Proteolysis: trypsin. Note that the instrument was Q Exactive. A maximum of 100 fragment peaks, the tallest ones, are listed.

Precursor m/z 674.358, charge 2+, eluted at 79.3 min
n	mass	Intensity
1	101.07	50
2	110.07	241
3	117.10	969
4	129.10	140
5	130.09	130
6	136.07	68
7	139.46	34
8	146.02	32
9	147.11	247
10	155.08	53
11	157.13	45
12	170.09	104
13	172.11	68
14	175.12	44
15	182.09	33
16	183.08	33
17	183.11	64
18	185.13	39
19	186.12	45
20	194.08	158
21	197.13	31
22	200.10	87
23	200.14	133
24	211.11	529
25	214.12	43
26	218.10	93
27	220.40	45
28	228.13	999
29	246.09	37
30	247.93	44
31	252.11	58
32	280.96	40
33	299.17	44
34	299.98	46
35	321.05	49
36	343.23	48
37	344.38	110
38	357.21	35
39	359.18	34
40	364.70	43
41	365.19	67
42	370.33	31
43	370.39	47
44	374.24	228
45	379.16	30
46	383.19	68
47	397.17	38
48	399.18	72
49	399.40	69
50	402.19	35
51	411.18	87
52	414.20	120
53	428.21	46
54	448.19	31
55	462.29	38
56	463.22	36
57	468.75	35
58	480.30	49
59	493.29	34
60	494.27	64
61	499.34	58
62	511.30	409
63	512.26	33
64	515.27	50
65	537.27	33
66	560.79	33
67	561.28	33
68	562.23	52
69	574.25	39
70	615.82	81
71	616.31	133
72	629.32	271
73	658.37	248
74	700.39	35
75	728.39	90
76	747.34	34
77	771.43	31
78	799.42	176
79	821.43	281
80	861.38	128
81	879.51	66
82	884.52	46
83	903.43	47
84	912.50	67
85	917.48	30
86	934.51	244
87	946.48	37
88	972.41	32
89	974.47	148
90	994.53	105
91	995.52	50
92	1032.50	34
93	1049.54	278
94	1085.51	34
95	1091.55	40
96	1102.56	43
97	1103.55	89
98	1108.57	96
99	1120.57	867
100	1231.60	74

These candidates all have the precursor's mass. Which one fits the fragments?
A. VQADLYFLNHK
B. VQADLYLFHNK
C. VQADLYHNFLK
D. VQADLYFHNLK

Answer: D
Matched fragment ions of the b and y series: 11 for A, 10 for B, 10 for C and 13 for D.

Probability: 99%
Peak assignments: Q immonium 101.07, H immonium 110.07, y1-H2O 129.10, y1-NH3 130.09, Y immonium 136.07, y1 147.11, internal QA-CO 172.11, internal QA 200.10, a2 200.14, b2-NH3 211.11, b2 228.13, internal HN 252.11, b3 299.17, y3-NH3 357.21, internal HNL 365.19, y3 374.24, b4-NH3 397.17, internal FHN 399.18, b4 414.20, internal QADL 428.21, internal YFH 448.19, internal ADLY 463.22, y4-H2O 493.29, y4-NH3 494.27, y4 511.30, y9++ 560.79, internal LYFH 561.28, y10-H2O++ 615.82, y10-NH3++ 616.31, y5 658.37, y6 821.43, y7-NH3 917.48, y7 934.51, a8 946.48, b8 974.47, y8-NH3 1032.50, y8 1049.54, y9-H2O 1102.56, y9-NH3 1103.55, y9 1120.57, y10-NH3 1231.60